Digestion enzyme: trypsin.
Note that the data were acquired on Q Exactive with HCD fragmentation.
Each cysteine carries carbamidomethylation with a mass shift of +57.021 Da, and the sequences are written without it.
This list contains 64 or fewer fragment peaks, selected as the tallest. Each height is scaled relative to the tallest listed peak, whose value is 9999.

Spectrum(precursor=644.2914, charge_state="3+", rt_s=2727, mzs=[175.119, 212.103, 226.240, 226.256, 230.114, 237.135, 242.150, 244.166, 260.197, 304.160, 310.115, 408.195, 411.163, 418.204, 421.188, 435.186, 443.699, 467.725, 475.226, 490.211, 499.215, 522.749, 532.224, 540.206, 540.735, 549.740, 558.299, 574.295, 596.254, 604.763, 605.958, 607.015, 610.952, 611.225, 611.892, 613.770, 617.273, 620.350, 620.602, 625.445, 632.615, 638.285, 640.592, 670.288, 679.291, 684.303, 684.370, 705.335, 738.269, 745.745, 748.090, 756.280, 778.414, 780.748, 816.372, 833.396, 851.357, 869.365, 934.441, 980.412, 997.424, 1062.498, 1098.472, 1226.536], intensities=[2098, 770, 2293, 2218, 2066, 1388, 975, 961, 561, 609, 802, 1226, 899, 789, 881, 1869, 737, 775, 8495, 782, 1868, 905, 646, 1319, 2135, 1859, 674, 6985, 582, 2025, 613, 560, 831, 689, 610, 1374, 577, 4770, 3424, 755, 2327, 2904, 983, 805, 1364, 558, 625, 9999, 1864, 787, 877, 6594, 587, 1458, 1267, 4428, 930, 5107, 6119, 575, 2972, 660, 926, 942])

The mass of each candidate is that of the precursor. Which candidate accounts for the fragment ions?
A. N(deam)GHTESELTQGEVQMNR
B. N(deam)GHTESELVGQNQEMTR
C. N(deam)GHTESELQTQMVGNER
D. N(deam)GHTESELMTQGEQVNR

Answer: C, N(deam)GHTESELQTQMVGNER.

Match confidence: confident
Fragment annotation:
y1 175.12
QT-H2O internal 212.10
QT internal 230.11
LQ internal 242.15
y2 304.16
b3 310.12
y7-H2O^2+ 408.20
b4 411.16
y3 418.20
b8^2+ 435.19
y8^2+ 467.73
y4 475.23
b9-H2O^2+ 490.21
b9^2+ 499.22
y9-H2O^2+ 522.75
b5 540.21
b10-H2O^2+ 540.74
b10^2+ 549.74
y5 574.30
b11-H2O^2+ 604.76
b11^2+ 613.77
parent-H2O^3+ 638.29
b12-H2O^2+ 670.29
b12^2+ 679.29
y6 705.34
b7-H2O 738.27
b7 756.28
y7-NH3 816.37
y7 833.40
b8-H2O 851.36
b8 869.37
y8 934.44
b9 997.42
y9 1062.50
b10 1098.47
b11 1226.54